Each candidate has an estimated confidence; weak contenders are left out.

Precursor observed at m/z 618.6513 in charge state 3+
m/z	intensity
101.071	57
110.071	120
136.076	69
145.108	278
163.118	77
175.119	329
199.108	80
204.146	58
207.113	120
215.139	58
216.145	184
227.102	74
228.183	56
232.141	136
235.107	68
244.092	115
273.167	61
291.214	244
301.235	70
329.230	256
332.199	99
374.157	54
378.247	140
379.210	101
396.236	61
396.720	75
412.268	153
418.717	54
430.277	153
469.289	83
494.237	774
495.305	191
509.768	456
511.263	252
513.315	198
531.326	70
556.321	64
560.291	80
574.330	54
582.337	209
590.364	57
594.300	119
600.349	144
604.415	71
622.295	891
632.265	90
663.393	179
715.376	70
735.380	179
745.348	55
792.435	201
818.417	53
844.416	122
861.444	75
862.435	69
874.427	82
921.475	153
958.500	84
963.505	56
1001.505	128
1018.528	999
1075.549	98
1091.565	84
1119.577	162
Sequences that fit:
#1 [iTRAQ4plex]-SFDQLTPEESK[iTRAQ4plex]ER, probability 99%
Modifications: an iTRAQ 4-plex tag on the N-terminus and an iTRAQ 4-plex tag on K11
Chemical formula: C74[13C]6H128N20[15N]2O28
Calculated monoisotopic mass: 1852.9410 Da
Intensity explained: 60%
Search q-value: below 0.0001
Source protein: Calumenin (Calu, O35887)
Position in protein: 60-72
Precursor neutral mass: 1852.932 Da
Marked peaks:
- y1, 175.12
- y4, 663.39
- y4++, 332.20
- y5, 792.44
- y5++, 396.72
- y6, 921.48
- y7, 1018.53
- y7++, 509.77
- y8, 1119.58
- y8++, 560.29
- b1, 232.14
- b2, 379.21
- b3, 494.24
- b4, 622.30
- b5, 735.38
- y7-NH3, 1001.51
- b6-H2O, 818.42
- a1, 204.15
- a4, 594.30
- int TP, 199.11
- int LT, 215.14
- int PE, 227.10
- int DQ, 244.09
- int PEESK[iTRAQ4plex], 715.38
- int PEESK[iTRAQ4plex]E, 844.42
- immonium Q, 101.07
- intact tag, 145.11

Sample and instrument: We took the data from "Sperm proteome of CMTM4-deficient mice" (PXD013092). organism=Mus musculus. The sample: material: sperm; itraq mix: Cmtm4 knockout and wild type. Protein digestion was performed with trypsin. Source instrument: Q Exactive.